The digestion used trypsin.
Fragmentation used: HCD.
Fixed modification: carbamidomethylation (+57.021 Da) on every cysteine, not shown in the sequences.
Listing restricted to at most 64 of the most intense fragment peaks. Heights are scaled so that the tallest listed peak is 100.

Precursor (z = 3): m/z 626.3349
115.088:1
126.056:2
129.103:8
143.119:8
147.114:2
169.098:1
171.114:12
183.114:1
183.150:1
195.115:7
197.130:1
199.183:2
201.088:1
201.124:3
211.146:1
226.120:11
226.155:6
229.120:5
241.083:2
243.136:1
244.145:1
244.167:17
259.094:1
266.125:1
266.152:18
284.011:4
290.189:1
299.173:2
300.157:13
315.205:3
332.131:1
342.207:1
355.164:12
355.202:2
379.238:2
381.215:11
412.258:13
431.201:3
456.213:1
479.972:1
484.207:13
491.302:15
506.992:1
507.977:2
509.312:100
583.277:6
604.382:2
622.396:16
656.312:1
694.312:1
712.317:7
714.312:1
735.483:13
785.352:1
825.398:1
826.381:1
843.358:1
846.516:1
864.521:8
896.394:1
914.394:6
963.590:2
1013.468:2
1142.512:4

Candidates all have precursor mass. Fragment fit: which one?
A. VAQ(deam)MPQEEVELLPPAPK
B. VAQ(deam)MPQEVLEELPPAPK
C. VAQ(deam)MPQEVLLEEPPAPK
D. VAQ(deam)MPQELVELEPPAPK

A - VAQ(deam)MPQEEVELLPPAPK.

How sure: very strong
Peak identities: y1-H2O = 129.103, a2 = 143.119, y1 = 147.114, PA internal = 169.098, b2 = 171.114, LP-CO internal = 183.150, PP internal = 195.115, AQ(deam) internal = 201.088, EV-CO internal = 201.124, LP internal = 211.146, PQ internal = 226.120, y2-H2O = 226.155, EV internal = 229.120, EE-H2O internal = 241.083, EL internal = 243.136, y2 = 244.167, EE internal = 259.094, PPA internal = 266.152, b3 = 300.157, y3 = 315.205, AQ(deam)M internal = 332.131, VEL internal = 342.207, PQE internal = 355.164, LPPA internal = 379.238, y4 = 412.258, b4 = 431.201, PQEE internal = 484.207, y5 = 509.312, PQEEV internal = 583.277, y6 = 622.396, b6 = 656.312, PQEEVE internal = 712.317, y7 = 735.483, b7 = 785.352, y8-H2O = 846.516, y8 = 864.521, b8-H2O = 896.394, b8 = 914.394, y9 = 963.590, b9 = 1013.468, b10 = 1142.512